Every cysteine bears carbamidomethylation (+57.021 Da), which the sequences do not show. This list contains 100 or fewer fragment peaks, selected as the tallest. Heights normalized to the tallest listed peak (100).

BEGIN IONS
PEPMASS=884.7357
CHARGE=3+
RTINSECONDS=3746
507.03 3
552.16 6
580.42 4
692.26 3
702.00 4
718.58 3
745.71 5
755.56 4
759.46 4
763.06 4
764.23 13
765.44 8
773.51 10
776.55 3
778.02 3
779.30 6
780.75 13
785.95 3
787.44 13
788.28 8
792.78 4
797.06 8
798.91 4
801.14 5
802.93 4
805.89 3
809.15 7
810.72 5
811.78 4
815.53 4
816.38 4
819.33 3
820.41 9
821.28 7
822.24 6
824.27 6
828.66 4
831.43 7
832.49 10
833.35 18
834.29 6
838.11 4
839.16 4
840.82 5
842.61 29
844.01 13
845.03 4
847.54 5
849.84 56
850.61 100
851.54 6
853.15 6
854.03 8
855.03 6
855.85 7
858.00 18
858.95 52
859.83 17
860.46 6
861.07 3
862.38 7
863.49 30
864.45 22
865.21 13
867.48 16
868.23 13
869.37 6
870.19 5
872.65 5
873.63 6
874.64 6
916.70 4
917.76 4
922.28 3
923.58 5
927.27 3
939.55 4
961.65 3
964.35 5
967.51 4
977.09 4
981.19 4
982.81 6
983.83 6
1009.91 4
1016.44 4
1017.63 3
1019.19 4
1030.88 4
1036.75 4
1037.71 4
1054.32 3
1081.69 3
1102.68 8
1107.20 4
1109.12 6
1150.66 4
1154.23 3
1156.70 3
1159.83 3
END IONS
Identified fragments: no ion series assigned
Putative peptide: none found

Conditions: Protease: trypsin. The peptide ions were fragmented by CID. Fragments were measured at unit resolution, so match them within 0.5 m/z.